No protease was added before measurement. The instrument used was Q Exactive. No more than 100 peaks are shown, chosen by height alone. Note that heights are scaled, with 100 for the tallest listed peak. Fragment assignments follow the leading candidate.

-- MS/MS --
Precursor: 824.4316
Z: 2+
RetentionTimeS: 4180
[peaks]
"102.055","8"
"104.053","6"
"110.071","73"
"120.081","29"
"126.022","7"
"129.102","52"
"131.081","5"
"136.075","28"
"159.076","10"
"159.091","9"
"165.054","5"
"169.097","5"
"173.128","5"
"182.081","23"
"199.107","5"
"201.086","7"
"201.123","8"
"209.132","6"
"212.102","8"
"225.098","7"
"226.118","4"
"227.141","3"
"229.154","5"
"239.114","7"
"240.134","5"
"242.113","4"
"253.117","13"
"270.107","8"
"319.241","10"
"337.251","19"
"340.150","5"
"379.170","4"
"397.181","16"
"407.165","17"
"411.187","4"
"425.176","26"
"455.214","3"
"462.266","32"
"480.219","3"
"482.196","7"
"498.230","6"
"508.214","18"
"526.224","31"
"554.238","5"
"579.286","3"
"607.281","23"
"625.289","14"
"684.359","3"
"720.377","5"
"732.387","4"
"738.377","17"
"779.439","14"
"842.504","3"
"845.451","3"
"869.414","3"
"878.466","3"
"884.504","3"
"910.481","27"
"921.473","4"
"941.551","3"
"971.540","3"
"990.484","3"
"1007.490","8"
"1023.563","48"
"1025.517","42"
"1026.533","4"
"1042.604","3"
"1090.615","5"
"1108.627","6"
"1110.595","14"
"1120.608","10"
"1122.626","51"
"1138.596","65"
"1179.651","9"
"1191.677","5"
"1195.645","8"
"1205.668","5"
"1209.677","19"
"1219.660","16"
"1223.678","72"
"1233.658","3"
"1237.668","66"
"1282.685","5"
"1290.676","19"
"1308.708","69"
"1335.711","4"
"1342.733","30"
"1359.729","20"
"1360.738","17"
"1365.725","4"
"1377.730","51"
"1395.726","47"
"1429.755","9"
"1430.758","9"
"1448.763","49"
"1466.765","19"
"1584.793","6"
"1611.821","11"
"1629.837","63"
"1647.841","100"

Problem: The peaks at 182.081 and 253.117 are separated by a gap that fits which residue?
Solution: The spacing of 71.036 matches alanine (A), whose residue mass is 71.037.

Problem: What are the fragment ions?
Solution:
* 104.05 = imm(M)
* 110.07 = imm(H)
* 131.08 = AS-CO internal
* 136.08 = imm(Y)
* 159.08 = AS internal
* 173.13 = TV-CO internal
* 182.08 = y1
* 201.09 = b2
* 201.12 = TV internal
* 225.10 = SH internal
* 239.11 = HT internal
* 253.12 = y2
* 270.11 = b3-H2O
* 340.15 = y3
* 397.18 = a4
* 407.17 = b4-H2O
* 411.19 = y4
* 425.18 = b4
* 498.23 = a5
* 508.21 = b5-H2O
* 526.22 = b5
* 607.28 = b6-H2O
* 625.29 = b6
* 738.38 = b7
* 779.44 = y7
* 869.41 = b8
* 910.48 = y8
* 1023.56 = y9
* 1025.52 = b9
* 1122.63 = y10
* 1138.60 = b10
* 1205.67 = y11-H2O
* 1209.68 = a11
* 1219.66 = b11-H2O
* 1223.68 = y11
* 1237.67 = b11
* 1308.71 = b12
* 1342.73 = y12-H2O
* 1377.73 = b13-H2O
* 1395.73 = b13
* 1429.76 = y13-H2O
* 1430.76 = y13-NH3
* 1448.76 = b14-H2O
* 1466.77 = b14
* 1647.84 = p

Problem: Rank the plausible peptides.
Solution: [Acetyl]-ASSHTVLMRLVASAY
Certainty: 0.99